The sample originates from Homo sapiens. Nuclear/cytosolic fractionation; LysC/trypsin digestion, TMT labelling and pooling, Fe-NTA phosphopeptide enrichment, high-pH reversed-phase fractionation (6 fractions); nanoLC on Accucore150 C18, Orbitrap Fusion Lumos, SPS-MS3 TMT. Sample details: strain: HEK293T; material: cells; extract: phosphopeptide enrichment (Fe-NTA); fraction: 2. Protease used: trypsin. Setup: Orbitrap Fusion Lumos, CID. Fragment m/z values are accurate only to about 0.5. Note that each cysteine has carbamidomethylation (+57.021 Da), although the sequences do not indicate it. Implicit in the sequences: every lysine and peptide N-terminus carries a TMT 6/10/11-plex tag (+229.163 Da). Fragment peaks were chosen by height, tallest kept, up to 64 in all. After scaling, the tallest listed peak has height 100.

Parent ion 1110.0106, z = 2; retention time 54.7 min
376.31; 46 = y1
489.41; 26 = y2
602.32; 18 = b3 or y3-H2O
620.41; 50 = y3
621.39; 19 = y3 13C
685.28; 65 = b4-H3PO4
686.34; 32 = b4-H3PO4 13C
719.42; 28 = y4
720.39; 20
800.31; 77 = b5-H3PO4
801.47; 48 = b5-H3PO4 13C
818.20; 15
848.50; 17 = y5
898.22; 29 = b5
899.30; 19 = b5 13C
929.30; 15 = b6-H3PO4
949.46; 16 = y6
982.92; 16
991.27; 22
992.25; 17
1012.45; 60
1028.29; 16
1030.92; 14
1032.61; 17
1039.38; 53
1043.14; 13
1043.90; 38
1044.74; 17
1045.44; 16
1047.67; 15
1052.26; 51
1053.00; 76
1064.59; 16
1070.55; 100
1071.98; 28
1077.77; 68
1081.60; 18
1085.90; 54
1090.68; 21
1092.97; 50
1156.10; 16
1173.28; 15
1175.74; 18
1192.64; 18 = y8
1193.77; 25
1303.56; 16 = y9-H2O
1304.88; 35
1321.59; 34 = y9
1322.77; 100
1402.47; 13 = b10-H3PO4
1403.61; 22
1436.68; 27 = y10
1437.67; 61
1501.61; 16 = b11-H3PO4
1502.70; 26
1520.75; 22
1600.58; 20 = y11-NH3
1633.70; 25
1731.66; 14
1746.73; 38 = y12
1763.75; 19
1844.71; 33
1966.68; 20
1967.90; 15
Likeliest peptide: ENET[Phospho]DEENTEVMIK (prob. 99%)
Modifications: phosphorylation on T4
Precursor mass error: -2.3 ppm
Explained intensity: 35%
Cleavages seen: 10 of 13
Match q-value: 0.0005
Precursor neutral mass: 2218.007 Da
Residues whose order the peaks leave open: E1-N2, E3-T4, E7-N8